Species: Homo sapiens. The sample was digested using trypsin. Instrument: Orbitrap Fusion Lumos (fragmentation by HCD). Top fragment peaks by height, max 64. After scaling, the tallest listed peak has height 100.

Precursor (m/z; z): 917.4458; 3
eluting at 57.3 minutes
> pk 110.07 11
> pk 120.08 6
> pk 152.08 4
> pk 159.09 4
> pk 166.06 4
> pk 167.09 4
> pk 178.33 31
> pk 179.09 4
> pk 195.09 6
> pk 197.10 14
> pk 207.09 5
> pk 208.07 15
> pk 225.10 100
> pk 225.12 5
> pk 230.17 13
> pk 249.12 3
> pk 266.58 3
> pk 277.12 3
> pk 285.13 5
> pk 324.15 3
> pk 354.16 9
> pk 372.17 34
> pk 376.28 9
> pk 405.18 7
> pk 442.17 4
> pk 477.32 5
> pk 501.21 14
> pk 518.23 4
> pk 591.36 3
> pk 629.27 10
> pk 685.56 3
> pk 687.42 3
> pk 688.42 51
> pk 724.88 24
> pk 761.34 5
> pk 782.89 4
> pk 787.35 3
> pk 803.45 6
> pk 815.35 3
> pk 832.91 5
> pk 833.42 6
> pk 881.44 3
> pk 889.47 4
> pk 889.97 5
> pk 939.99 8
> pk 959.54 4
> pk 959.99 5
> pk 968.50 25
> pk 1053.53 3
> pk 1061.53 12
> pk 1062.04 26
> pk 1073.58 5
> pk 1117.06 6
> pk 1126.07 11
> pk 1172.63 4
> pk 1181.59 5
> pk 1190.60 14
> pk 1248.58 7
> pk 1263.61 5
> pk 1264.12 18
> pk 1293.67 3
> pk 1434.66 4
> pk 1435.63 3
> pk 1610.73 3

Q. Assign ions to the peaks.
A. y1 +K(+229.16) (376.28); y2 +T (477.32); y3 +N (591.36); y4 +P (688.42); y5 +D (803.45); y6 +R (959.54); y10^2 (724.88); y12^2 +TD (832.91); y13^2 +L (889.47); y14^2 +T (939.99); y15^2 +G (968.50); y16^2 +W (1061.53); y19^2 +FEQ (1263.61); b2 +SH (225.10); b3 +F (372.17); b4 +E (501.21); b5 +Q (629.27); b6 +W (815.35); y7-NH3 (1073.58); y8-NH3 (1172.63); y15-NH3^2 (959.99); y17-NH3^2 (1117.06); y18-NH3^2 (1181.59); b2-H2O (207.09); b3-H2O (354.16); a2 (197.10); a6 (787.35); int FE-CO (249.12); int FE (277.12); int HF (285.13); int FEQ (405.18); imm H (110.07); imm F (120.08); imm W (159.09); intact tag (230.17); y12^2+i (833.42); y13^2+i (889.97); y16^2+i (1062.04)

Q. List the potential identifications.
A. SHFEQWGTLTDC(+57.02)VVMRDPNTK(+229.16) - secure

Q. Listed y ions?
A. y1, y2, y3, y4, y5, y6, y10, y12, y13, y14, y15, y16 and y19.

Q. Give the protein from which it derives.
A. Heterogeneous nuclear ribonucleoprotein A1 (HNRNPA1, P09651), residues 32 to 52 (other genes whose proteins hold it: 2).